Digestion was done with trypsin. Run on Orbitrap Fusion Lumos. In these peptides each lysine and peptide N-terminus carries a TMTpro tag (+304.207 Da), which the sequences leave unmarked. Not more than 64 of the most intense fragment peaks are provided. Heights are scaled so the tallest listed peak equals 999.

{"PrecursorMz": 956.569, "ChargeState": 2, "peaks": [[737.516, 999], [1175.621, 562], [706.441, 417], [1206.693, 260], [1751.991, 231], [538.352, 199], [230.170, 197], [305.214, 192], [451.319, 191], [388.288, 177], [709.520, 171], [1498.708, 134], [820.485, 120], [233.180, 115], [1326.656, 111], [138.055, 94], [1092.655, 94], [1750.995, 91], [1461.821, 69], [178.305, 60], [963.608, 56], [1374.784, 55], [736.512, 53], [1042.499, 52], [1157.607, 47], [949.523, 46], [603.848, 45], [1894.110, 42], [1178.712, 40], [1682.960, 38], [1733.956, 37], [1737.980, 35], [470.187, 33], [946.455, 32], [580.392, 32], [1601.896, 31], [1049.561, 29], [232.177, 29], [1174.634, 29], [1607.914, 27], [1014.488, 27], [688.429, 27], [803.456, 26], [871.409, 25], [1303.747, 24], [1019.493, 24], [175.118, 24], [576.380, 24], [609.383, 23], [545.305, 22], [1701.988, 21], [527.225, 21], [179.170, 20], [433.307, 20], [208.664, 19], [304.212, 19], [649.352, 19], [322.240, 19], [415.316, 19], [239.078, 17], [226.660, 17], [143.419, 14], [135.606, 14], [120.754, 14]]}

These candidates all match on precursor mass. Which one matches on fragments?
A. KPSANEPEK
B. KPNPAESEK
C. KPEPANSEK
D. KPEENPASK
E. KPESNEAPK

Answer: D (KPEENPASK). Matched b and y ions by option: 4 for A, 4 for B, 6 for C, 15 for D and 6 for E.

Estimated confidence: almost certain
Fragment annotation: 305.21 is cleaved tag, 433.31 is y1-H2O+, 451.32 is y1+, 470.19 is int PEEN, 538.35 is y2+, 603.85 is b5++, 609.38 is y3+, 688.43 is y4-H2O+, 706.44 is y4+, 709.52 is a1+, 737.52 is b1+, 803.46 is y5-NH3+, 820.49 is y5+, 949.52 is y6+, 963.61 is b3+, 1092.66 is b4+, 1157.61 is y8-H2O+, 1175.62 is y8+, 1206.69 is b5+, 1303.75 is b6+, 1374.78 is b7+, 1461.82 is b8+